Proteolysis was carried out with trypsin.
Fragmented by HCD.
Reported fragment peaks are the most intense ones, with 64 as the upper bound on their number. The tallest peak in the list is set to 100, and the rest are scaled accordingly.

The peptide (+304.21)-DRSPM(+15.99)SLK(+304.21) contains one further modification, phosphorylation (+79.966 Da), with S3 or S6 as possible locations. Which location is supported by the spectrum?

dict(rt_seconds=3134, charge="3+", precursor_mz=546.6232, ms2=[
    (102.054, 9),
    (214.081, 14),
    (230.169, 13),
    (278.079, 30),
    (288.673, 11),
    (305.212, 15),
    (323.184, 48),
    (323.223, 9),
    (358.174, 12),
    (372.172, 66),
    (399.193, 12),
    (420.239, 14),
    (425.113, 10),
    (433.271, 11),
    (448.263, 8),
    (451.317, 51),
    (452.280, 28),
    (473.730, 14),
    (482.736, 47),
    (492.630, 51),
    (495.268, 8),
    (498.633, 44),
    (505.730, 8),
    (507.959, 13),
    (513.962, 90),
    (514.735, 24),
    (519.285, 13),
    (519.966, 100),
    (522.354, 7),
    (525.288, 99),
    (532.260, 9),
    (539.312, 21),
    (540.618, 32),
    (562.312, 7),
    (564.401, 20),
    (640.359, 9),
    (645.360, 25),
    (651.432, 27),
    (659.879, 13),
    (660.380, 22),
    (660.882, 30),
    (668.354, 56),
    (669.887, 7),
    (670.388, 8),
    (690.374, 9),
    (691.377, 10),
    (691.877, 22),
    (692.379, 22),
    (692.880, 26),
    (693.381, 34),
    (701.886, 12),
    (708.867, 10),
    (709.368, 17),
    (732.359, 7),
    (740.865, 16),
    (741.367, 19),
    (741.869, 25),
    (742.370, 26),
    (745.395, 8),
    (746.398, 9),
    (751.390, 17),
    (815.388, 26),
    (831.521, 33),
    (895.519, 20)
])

The peptide is (+304.21)-DRS(+79.97)PM(+15.99)SLK(+304.21), with the modification on S3. Fits S3, not S6: b3++ at 372.172, y3 at 651.432 and y5 at 895.519.

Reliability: 99%
Peak assignments: 451.317: y1 +K(+304.21), 564.401: y2 +L, 651.432: y3 +S, 895.519: y5 +PM(+15.99), 448.263: y5++, 420.239: b1 +(+304.21)-D, 288.673: b2++ +R, 372.172: b3++ +S(+79.97), 831.521: y5-CH4SO, 645.360: b3-H3PO4, 323.184: b3-H3PO4++, 513.962: precursor-H3PO4+++, 525.288: precursor-CH4SO+++, 540.618: precursor-H2O+++, 305.212: whole tag